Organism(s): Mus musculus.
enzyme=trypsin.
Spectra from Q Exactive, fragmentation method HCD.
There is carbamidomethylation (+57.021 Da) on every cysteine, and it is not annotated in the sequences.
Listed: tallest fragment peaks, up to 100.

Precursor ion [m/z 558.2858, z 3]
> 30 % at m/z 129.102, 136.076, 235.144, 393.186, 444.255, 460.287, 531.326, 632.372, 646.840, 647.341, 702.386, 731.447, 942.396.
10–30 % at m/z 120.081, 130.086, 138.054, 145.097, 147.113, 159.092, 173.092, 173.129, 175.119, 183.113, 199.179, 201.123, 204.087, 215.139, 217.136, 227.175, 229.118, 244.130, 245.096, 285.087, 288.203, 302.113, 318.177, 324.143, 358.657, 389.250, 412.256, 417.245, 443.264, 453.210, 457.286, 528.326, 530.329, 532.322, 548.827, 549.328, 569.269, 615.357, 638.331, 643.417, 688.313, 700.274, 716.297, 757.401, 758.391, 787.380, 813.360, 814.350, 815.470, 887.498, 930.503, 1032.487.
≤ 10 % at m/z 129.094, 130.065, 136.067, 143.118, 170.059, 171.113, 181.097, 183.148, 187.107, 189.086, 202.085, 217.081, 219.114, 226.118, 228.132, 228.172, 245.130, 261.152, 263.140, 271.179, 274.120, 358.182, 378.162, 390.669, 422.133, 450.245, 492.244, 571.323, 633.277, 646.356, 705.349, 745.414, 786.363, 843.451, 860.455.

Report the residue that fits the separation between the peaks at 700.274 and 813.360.
The two peaks differ by 113.086; this matches leucine or isoleucine (L/I), residue mass 113.084.

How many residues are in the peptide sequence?
The peptide is 15 residues long.

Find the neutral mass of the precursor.
1671.836 Da, found by subtracting 1.00728 from the m/z and multiplying the difference by 3.

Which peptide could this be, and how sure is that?
LDSHSCLEVTAATLR, secure, 99%

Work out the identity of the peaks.
y_6: 632.372
y_5: 531.326
y_4: 460.287
b_8: 942.396
y_7: 731.447
y_1: 175.119
a_2: 201.123
b_6: 700.274
b_7: 813.360
y_3: 389.250
y_4-NH3: 443.264
b_2: 229.118
y_2: 288.203
b_4: 453.210
TAA internal: 244.130
y_8-NH3: 843.451
y_2-NH3: 271.179
TAA-H2O internal: 226.118

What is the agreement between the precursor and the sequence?
The m/z calculates to 558.2823, so the error is +6.3 ppm.

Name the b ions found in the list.
b2, b4, b6, b7 and b8.

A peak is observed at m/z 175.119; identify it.
Assignment for m/z 175.119: y_1, i.e. the last residue (R), charge 1+.